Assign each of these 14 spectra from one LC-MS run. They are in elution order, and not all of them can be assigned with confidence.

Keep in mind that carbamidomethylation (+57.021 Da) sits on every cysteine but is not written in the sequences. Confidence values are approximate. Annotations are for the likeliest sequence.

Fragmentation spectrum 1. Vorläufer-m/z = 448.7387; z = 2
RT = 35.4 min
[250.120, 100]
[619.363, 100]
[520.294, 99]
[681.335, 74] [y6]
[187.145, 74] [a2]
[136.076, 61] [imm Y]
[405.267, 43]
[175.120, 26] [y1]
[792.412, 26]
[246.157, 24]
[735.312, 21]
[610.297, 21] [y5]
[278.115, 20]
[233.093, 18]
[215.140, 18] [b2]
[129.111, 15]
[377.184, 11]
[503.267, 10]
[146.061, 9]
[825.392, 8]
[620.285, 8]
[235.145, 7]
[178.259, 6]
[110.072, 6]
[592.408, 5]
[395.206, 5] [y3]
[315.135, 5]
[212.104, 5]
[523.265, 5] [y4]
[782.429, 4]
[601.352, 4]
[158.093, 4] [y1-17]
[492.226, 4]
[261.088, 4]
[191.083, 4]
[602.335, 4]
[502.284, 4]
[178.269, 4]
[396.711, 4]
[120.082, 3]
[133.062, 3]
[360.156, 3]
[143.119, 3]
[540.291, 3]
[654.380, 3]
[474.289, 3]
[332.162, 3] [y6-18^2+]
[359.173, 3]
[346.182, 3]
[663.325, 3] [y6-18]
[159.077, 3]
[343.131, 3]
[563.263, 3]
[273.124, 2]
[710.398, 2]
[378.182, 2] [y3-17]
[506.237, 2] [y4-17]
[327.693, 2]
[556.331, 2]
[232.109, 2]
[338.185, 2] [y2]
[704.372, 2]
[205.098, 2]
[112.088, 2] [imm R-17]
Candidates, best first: {"TLASQGYR isolated at M+1": 0.99}
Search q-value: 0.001; Protein: Probable transcriptional regulator protein, LacI family (RHE_PC00141, Q2K1I8)

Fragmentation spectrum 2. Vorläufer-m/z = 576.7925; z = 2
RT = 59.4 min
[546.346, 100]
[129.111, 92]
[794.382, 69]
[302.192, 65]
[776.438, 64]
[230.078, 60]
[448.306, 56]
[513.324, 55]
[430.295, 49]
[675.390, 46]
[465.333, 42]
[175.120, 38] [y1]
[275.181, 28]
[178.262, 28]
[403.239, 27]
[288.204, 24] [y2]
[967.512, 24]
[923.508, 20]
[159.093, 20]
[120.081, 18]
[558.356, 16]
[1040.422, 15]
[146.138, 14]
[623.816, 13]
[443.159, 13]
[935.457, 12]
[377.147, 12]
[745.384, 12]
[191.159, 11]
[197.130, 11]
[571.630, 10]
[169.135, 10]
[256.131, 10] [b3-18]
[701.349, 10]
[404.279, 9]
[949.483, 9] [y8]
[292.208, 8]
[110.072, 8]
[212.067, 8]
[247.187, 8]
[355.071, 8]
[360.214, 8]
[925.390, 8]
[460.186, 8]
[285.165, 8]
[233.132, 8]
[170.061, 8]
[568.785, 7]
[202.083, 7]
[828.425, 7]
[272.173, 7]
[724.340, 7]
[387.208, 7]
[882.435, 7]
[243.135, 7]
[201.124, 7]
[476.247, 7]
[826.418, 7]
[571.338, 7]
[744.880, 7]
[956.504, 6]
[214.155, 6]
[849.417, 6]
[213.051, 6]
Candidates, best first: {"TTALM[Oxidation]DQSIR isolated at M+1": 0.25, "another sequence or form": 0.75}

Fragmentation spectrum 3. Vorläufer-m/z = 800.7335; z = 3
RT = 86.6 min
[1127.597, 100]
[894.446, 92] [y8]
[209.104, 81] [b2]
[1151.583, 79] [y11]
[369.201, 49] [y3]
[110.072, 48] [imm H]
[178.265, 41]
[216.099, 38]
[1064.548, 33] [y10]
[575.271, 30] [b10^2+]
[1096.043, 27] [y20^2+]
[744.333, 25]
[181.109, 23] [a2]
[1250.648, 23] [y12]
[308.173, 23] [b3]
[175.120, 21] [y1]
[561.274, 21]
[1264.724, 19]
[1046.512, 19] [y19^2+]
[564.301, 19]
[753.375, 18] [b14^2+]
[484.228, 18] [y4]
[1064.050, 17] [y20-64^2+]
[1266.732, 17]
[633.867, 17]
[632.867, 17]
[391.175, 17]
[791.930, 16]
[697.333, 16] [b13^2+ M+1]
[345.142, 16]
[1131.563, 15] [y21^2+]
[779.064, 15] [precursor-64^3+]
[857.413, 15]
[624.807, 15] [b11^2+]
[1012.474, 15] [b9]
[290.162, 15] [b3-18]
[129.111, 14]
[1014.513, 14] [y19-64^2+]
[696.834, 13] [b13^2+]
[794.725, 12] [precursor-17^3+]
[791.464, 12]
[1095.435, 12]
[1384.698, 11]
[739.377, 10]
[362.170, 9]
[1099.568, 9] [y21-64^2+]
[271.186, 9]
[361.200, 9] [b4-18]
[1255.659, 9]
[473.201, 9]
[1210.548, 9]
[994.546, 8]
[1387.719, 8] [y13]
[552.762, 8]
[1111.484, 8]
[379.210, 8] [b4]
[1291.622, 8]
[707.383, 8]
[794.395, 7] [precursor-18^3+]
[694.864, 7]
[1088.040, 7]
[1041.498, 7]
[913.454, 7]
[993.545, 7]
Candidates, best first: {"HAVAMM[Oxidation]LQNHVSGLPVVDDHGR isolated at M+1": 0.70, "HAVAM[Oxidation]MLQNHVSGLPVVDDHGR isolated at M+1": 0.30}
The fragments leave the site open.
Protein: Hypothetical conserved protein (RHE_PF00490, Q2JYF6)

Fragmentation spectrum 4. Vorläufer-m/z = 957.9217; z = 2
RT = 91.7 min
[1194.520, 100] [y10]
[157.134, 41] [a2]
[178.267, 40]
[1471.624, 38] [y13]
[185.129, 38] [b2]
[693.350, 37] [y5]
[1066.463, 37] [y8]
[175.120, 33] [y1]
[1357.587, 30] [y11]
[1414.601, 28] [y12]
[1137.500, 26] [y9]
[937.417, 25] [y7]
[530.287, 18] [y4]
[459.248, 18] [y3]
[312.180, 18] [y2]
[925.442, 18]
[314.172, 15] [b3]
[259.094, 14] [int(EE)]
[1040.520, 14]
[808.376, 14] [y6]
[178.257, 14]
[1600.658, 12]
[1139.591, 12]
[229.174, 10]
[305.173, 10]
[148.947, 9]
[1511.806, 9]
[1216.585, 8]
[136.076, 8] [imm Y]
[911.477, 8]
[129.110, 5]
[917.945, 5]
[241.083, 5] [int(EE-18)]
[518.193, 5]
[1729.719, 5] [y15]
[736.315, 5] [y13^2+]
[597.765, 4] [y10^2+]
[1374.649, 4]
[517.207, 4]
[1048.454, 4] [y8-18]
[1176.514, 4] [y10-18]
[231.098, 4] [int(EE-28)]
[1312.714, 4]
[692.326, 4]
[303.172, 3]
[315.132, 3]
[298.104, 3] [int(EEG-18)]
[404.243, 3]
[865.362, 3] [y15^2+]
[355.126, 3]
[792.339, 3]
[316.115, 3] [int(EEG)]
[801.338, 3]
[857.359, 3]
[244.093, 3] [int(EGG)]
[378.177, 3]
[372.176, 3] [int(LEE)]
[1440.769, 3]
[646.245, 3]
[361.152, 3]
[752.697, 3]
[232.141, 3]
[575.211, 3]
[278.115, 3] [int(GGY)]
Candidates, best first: {"ALEEGGYGAEEDYAFHR isolated at M+1": 0.99}
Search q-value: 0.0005; Protein: Transcriptional regulator protein, GntR family (RHE_PE00398, Q2K138)

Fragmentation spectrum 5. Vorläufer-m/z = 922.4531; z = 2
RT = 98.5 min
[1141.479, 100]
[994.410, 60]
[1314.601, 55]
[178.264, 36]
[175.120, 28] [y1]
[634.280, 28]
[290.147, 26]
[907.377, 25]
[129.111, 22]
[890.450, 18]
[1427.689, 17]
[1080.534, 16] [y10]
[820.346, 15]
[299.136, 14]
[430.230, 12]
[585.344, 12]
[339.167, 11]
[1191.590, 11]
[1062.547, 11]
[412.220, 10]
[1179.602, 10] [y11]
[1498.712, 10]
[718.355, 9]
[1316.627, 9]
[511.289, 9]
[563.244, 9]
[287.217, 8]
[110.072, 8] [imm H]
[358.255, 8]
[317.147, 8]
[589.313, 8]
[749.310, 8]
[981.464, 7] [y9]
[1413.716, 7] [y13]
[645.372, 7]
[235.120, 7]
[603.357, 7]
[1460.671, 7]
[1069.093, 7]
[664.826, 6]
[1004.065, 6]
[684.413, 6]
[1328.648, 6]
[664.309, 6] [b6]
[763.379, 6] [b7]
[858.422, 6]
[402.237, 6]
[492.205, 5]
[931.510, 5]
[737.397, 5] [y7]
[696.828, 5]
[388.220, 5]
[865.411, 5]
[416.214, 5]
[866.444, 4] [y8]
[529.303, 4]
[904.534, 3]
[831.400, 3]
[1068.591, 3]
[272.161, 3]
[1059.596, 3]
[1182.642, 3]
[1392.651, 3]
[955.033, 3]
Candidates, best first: {"VSDQPHVVDEAVSGFTR isolated at M+1": 0.85, "another sequence or form": 0.15}
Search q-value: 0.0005; Protein: Probable efflux transporter protein, acriflavin resistance protein family (RHE_PF00284, Q2JZ12)

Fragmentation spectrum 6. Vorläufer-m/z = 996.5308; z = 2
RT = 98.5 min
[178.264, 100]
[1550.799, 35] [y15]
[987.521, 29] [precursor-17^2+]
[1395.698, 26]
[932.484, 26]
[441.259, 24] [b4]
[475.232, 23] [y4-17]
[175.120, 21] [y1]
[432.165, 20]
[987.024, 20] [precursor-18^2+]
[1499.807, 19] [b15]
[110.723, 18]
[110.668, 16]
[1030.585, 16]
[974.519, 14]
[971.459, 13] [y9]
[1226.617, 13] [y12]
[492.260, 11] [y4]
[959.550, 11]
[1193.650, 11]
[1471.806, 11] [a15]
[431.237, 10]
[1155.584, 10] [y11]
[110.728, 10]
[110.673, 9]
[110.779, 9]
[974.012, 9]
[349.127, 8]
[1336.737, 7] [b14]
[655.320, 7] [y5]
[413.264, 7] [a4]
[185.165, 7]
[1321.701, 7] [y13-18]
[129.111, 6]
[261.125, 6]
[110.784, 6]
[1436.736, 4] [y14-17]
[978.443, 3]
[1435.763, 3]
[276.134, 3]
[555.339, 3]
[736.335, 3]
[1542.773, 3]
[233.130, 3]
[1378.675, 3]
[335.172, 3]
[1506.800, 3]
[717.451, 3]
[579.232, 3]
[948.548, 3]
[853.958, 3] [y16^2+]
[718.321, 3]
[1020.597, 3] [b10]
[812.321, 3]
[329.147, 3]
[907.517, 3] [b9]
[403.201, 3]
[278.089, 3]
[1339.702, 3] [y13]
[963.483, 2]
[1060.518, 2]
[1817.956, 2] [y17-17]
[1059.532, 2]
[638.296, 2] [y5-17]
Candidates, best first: {"VGQRPNLAAISGTAYPYGR isolated at M+1": 0.99}
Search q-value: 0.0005; Protein: Cyclic di-GMP-binding protein (celB, Q2K9Z0)

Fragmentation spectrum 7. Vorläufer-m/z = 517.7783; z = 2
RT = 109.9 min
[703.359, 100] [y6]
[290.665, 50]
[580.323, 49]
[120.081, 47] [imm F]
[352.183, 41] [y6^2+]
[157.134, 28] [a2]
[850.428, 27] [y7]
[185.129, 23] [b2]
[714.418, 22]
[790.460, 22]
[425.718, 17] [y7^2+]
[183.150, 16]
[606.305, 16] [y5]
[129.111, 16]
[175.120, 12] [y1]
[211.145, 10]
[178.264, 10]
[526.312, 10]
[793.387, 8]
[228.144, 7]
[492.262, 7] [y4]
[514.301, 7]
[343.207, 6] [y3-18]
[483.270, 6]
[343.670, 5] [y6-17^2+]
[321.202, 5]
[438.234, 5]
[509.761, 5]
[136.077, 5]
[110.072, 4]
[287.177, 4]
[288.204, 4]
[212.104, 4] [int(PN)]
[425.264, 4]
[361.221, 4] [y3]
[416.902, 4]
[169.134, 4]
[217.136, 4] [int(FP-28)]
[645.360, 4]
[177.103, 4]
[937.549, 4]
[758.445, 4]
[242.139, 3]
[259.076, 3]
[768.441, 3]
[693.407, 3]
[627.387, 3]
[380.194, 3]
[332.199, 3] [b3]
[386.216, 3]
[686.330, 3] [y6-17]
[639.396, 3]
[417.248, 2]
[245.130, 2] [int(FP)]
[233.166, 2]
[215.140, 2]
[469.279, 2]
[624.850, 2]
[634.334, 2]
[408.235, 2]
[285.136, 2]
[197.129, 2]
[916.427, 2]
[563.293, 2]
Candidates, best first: {"ALFPNMSVR": 0.99}
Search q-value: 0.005; Protein: Probable ABC transporter, ATP-binding protein (RHE_CH02893, Q2K675); Peptide ends: one end was not made by the enzyme

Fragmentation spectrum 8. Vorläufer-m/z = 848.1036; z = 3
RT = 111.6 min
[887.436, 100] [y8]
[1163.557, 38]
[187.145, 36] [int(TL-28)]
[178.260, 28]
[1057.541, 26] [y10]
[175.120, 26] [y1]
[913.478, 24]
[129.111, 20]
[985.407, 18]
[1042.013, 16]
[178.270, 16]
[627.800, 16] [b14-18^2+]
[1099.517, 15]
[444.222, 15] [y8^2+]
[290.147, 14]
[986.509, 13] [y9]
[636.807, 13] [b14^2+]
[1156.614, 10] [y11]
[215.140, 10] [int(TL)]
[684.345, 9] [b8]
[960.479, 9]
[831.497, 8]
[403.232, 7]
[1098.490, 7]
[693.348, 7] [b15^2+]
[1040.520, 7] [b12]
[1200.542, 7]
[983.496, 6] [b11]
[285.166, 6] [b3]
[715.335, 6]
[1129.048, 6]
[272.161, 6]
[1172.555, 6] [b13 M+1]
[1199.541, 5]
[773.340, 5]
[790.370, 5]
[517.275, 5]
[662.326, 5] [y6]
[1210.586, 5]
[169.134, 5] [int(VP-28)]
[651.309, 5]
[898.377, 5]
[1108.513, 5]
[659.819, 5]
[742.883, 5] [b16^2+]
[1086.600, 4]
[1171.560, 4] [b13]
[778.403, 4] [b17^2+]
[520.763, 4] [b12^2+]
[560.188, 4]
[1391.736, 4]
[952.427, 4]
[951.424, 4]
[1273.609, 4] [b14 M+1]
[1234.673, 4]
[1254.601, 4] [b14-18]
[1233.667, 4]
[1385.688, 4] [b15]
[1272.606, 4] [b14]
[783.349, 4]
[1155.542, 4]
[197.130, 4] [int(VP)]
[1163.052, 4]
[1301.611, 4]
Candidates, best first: {"AGRPGASSGLEGMTLVAVPQANSSQR isolated at M+1": 0.99}
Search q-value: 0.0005; Protein: DNA helicase protein (RHE_PF00102, Q2JZJ1)

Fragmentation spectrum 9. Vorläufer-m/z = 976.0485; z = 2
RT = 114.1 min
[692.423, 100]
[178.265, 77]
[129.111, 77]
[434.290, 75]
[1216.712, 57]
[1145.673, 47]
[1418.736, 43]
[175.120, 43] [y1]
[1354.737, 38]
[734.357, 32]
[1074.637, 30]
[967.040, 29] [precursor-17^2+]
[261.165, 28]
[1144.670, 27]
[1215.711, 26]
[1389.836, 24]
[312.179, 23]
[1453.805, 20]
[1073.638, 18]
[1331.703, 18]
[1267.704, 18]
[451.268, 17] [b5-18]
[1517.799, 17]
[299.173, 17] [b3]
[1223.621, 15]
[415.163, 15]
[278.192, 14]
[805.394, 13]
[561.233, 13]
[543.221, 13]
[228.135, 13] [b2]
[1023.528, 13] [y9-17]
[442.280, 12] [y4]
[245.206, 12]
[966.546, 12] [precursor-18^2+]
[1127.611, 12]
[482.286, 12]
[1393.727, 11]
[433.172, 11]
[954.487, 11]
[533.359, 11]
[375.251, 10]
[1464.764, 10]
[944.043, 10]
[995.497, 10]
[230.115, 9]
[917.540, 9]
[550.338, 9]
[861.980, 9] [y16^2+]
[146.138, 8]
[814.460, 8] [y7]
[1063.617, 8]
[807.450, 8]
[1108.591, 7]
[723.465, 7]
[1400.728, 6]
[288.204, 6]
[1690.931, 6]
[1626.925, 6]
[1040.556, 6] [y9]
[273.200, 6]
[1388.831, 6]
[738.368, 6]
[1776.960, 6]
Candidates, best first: {"NLAIGLSQLPESERPAVR isolated at M+1": 0.85, "another sequence or form": 0.15}
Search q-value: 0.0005; Protein: Probable alpha-glycosyltransferase protein (RHE_CH00756, Q2KC66)

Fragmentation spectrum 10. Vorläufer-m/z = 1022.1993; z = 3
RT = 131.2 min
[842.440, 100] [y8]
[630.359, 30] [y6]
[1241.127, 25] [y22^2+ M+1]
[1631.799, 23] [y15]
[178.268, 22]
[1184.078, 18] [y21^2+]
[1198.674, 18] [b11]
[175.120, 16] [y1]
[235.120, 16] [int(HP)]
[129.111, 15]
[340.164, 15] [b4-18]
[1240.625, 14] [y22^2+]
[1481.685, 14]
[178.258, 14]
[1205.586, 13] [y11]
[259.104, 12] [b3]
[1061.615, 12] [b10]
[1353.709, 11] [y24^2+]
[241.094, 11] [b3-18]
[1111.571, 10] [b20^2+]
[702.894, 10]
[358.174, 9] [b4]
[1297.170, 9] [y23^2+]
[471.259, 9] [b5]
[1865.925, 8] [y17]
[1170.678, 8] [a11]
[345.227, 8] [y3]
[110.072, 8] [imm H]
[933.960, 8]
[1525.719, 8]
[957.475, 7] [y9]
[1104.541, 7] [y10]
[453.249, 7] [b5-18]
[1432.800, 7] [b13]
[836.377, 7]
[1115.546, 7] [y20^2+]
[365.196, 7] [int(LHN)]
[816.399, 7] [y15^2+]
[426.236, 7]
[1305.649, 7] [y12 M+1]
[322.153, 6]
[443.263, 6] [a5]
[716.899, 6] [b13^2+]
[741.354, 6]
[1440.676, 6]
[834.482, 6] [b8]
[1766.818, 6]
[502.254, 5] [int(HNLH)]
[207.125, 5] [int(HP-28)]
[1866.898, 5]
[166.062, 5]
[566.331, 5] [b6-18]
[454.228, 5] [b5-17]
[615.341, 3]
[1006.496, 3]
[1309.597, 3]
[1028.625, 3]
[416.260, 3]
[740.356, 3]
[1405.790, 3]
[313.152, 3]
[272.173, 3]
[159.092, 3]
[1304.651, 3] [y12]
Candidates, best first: {"GNSVLILHNLHPHPTEVTFDPDVGELGR isolated at M+1": 0.99}
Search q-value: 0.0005; Protein: Alpha-amylase (RHE_CH02260, Q2K7Z6)

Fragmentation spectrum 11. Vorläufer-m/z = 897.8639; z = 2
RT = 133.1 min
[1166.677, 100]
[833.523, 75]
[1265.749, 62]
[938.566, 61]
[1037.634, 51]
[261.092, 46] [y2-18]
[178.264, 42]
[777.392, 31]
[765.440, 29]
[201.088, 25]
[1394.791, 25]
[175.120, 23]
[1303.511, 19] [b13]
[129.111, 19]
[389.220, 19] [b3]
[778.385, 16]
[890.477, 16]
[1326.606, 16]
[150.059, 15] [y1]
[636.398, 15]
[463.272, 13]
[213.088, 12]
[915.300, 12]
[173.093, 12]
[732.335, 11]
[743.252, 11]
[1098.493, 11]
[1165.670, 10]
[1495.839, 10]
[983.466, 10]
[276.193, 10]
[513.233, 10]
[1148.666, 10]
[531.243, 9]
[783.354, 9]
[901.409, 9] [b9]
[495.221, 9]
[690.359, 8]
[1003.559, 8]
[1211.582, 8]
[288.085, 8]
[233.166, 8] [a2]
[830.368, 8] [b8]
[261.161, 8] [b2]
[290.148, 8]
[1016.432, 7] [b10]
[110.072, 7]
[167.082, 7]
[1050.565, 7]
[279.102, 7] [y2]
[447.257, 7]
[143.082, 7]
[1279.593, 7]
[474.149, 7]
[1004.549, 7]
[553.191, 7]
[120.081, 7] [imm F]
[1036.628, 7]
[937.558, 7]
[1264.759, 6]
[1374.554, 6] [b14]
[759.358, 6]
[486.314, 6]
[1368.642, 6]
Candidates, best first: {"FLQN[Deamidated]GGPDADDGDAAAEM": 0.80, "another sequence or form": 0.20}

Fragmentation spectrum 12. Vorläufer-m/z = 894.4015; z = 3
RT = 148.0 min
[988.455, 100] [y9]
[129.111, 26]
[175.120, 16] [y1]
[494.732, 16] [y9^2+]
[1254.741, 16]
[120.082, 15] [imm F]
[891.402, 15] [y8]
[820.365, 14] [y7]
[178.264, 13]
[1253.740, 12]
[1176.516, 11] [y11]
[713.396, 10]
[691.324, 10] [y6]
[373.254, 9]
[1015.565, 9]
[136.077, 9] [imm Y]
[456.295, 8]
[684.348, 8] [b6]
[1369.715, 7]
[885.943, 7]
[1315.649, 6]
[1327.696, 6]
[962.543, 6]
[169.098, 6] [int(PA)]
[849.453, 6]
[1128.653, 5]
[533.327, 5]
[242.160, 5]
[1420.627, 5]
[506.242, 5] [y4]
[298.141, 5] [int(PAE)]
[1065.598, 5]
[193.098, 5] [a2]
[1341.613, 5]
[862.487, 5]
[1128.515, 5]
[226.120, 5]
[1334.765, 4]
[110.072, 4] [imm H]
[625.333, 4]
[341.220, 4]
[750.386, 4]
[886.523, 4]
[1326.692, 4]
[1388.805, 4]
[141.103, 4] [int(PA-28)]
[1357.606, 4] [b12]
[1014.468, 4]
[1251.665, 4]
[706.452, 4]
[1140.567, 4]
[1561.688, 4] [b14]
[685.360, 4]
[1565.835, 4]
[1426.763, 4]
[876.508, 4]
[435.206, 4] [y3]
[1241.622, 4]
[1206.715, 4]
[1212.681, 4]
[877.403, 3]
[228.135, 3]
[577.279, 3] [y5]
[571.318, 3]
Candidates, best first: {"GYNVLHPM[Oxidation]GWDAFGMPAENAAMER isolated at M+1": 0.90, "GYNVLHPMGW[Oxidation]DAFGMPAENAAMER isolated at M+1": 0.10}
The fragments leave the site open.
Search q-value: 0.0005; Protein: Leucine--tRNA ligase (leuS, Q2K2S7)

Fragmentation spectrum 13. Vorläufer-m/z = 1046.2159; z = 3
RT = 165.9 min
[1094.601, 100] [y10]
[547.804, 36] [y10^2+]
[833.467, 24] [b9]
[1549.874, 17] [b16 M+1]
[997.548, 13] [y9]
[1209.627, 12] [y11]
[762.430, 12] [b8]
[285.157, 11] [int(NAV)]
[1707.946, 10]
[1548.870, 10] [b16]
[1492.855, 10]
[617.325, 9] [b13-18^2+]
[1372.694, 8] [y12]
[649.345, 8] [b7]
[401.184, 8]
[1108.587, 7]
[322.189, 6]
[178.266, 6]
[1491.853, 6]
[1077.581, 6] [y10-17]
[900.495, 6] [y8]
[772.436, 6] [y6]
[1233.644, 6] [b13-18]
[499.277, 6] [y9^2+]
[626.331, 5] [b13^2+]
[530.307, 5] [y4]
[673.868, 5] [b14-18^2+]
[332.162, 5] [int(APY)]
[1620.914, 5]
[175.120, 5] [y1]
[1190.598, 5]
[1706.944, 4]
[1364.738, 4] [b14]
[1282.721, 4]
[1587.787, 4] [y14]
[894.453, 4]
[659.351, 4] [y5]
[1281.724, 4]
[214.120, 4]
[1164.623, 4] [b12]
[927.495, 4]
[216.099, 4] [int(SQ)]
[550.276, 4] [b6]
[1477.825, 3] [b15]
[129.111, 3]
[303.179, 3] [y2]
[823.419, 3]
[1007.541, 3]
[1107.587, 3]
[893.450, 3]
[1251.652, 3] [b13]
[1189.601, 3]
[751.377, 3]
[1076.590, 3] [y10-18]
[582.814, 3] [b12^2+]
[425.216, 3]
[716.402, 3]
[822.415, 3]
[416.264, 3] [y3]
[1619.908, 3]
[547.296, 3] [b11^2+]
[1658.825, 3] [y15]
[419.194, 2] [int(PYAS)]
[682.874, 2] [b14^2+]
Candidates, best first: {"GLGHNAVIAPYASLLASQYDPPGALENLQR isolated at M+1": 0.99}
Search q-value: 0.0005; Protein: Beta-1,2-glucan production associated transmembrane protein (ndvB, Q2K345)

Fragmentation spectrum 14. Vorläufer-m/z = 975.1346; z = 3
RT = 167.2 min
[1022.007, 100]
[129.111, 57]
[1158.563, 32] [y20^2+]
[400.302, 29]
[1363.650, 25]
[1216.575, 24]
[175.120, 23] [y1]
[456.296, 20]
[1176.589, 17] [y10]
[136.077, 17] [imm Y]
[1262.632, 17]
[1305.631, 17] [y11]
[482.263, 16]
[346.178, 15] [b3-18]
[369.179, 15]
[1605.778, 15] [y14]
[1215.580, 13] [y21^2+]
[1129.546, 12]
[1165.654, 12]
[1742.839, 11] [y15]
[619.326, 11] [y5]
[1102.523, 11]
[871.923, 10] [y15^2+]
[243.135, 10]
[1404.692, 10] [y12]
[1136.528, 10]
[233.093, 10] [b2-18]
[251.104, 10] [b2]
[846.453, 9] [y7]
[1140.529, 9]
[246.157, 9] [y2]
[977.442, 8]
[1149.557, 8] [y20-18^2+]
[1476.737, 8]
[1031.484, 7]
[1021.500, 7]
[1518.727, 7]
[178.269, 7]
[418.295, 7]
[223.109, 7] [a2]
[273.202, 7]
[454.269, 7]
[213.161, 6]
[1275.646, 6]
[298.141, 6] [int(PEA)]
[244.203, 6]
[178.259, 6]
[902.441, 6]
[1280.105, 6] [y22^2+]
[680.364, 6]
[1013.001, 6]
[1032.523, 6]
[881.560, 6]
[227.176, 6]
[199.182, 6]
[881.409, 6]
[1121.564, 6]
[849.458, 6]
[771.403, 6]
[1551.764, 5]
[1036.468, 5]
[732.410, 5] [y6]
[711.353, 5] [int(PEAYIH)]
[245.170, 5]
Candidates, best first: {"YSLENPEAYIHSNVEGSWNIMEIAR isolated at M+1": 0.50, "YSLENPEAYLHSNVEGSWNIMEIAR isolated at M+1": 0.50}
The sequence fits with Ile and with Leu.

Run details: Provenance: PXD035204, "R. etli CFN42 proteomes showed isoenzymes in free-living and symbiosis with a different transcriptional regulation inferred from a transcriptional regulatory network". Sample organism: Rhizobium etli CFN 42. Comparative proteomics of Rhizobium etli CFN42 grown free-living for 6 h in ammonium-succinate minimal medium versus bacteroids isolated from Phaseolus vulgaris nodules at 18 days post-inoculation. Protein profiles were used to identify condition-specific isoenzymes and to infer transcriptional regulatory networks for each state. Cells lysed in urea/CHAPS, reduced, alkylated with IAA, ethanol-precipitated, lysines chemically acetylated, trypsin-digested, SDC removed; nano-LC-MS/MS on Orbitrap, MaxQuant label-free identification. Recorded for this sample: strain: CFN42; material: bacteroids from root nodules; setting: symbiosis with Phaseolus vulgaris; time: 18 days post-inoculation. Proteolytic enzyme: trypsin. Recorded with HCD fragmentation (instrument: LTQ).